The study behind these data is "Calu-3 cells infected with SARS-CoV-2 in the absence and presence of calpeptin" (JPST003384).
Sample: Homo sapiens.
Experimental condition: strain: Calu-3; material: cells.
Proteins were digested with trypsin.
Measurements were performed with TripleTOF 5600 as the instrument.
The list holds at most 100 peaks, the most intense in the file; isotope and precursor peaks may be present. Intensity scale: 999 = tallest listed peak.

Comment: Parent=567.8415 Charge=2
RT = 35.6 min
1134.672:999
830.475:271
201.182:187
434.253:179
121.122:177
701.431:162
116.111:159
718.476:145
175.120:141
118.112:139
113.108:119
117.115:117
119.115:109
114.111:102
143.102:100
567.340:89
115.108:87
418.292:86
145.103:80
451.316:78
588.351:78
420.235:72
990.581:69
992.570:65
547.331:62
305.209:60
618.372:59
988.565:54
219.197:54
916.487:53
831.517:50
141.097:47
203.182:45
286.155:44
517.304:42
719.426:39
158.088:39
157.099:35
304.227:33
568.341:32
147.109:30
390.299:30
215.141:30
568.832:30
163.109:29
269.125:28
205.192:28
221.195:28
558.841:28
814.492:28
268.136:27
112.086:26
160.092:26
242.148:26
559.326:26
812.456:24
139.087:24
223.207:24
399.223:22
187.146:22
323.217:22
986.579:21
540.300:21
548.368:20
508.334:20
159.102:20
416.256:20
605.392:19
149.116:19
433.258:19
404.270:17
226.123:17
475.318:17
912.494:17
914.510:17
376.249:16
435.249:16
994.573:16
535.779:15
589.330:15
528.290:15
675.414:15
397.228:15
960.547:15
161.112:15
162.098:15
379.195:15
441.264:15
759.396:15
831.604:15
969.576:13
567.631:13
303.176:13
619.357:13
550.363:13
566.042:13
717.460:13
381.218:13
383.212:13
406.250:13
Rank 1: (+304.21)-ELATLQR
P(correct): 98%
Other contenders: none
Precursor error: -2.4 ppm
Explained intensity: 53%
Cleavages seen: 6 of 6
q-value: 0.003
From protein: Ras GTPase-activating-like protein IQGAP1 (IQGAP1, P46940)
Protein positions: 432-438
Protein's organism: Homo sapiens
Measured neutral mass: 1133.668 Da
Residues whose order the peaks leave open: none
Matched peaks: 112.086 Imm-R-NH3; 113.108 reporter; 114.111 reporter; 115.108 reporter; 116.111 reporter; 117.115 reporter; 118.112 reporter; 119.115 reporter; 121.122 reporter; 175.120 y1; 286.155 y2-NH3; 303.176 y2; 305.209 intact tag; 416.256 y3; 434.253 b1; 517.304 y4; 547.331 b2; 558.841 parent-H2O++; 559.326 parent-NH3++; 588.351 y5; 618.372 b3; 701.431 y6; 719.426 b4; 814.492 b5-H2O; 960.547 b6; 1134.672 parent